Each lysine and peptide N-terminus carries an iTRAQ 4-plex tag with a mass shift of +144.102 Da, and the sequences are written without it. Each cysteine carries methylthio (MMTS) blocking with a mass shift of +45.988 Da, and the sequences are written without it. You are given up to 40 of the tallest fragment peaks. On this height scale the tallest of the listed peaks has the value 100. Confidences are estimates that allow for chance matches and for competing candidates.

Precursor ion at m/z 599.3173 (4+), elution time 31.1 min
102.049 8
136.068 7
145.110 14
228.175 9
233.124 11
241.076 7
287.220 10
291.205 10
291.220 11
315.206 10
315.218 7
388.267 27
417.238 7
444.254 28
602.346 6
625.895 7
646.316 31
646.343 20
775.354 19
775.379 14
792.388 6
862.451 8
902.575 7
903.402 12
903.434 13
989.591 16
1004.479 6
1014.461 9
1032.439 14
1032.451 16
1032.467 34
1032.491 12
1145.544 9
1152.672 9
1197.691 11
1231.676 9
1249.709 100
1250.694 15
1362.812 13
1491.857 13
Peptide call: GLESDEQELPYSQNKPK (high, 99%)
Theoretical neutral mass: 2393.2440 Da
Matched intensity: 65%
Peak identities:
  145.110 whole tag
  287.220 a2+
  291.220 y1+
  315.218 b2+
  388.267 y2+
  417.238 y8+++
  444.254 b3+
  646.316 b5+
  775.354 b6+
  862.451 int PYSQNK
  902.575 y5+
  903.402 b7+
  989.591 y6+
  1014.461 b8-H2O+
  1032.467 b8+
  1145.544 b9+
  1152.672 y7+
  1249.709 y8+
  1362.812 y9+
  1491.857 y10+

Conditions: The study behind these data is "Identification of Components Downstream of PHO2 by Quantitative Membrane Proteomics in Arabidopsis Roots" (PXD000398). The origin of the sample is Arabidopsis thaliana. The study searched for proteins downstream of the ubiquitin-conjugating enzyme PHO2 in Arabidopsis roots. It used iTRAQ-labelled quantitative membrane proteomics, comparing wild type and the pho2 mutant under two phosphate growth conditions, with SCX-fractionated replicate sets. Sample details: material: root; fraction: SCX fraction 48. The enzyme used for digestion was trypsin. Spectra were acquired on TripleTOF 5600.